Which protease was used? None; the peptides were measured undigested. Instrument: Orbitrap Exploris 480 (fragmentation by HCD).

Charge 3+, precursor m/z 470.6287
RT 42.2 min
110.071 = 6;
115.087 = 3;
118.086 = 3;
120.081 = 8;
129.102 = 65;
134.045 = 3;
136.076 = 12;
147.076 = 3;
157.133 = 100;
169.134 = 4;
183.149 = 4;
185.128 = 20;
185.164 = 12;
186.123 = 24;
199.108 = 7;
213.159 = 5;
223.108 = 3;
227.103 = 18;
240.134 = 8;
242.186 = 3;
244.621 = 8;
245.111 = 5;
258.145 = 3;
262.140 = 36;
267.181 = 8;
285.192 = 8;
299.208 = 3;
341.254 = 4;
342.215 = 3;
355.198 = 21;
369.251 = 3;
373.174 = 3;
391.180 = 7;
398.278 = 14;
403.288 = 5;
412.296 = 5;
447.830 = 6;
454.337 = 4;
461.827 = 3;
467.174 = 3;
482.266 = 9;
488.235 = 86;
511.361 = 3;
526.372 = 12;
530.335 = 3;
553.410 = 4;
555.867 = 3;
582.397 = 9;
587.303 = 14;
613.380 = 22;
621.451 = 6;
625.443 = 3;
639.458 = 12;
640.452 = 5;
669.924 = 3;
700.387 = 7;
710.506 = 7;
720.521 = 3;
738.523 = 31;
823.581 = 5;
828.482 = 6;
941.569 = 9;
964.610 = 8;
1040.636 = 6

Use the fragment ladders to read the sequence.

A precursor at m/z 470.6287 with charge 3+ means a neutral mass of 1408.864 Da.

y series read C-terminus first; origin at water plus a proton (19.018):
y1 134.045: +115.027 = D
y2 262.140: +128.095 = K
y3 391.180: +129.040 = E
y4 488.235: +97.055 = P
y5 587.303: +99.068 = V
y6 700.387: +113.084 = L/I
y7 828.482: +128.095 = K
y8 941.569: +113.087 = L/I
y9 1040.636: +99.067 = V
From the last y ion to the intact peptide (MH+): 369.24 = a stretch of undetermined residues

b-ion series, N-terminus onward, starting at 1.007 (a proton):
b2 185.128: +184.121 = maybe A + L/I; order not shown
b? 582.397: +397.269 = a stretch of undetermined residues
b? 823.581: +241.184 = maybe K + L/I; order not shown

b 185.128 plus y 1040.636 differs from the neutral mass plus two protons by 185.11 = maybe G + K; order not shown

So far the sequence reads <gap 184.121><gap 185.11>VLKLVPEKD, with masses in place of the unread parts. I and L are not distinguished.

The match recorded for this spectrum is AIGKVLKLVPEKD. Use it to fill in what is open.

- AI: calculated 184.121, observed 184.121
- GK: calculated 185.116, observed 185.11
Its calculated mass is 1408.865 Da, and the precursor gives 1408.864.

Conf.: 0.99
Fragment assignments: {"157.13": "a2", "488.24": "y4", "262.14": "y2", "186.12": "GK internal", "613.38": "y11++", "355.20": "PEK internal", "185.13": "b2", "227.10": "PE internal", "398.28": "IGKV internal", "587.30": "y5", "185.16": "VL-CO internal", "941.57": "y8", "582.40": "b6", "285.19": "GKV internal", "244.62": "y4++", "240.13": "EK-H2O internal", "199.11": "PE-CO internal", "700.39": "y6", "391.18": "y3", "1040.64": "y9", "828.48": "y7", "412.30": "b8++", "823.58": "b8", "245.11": "y2-NH3", "403.29": "b8-H2O++", "213.16": "VL internal", "341.25": "KVL internal", "454.34": "VLKL internal", "134.05": "y1", "373.17": "y3-H2O", "669.92": "y12++", "461.83": "b9++", "258.15": "EK internal", "242.19": "LK internal", "299.21": "IGK internal"}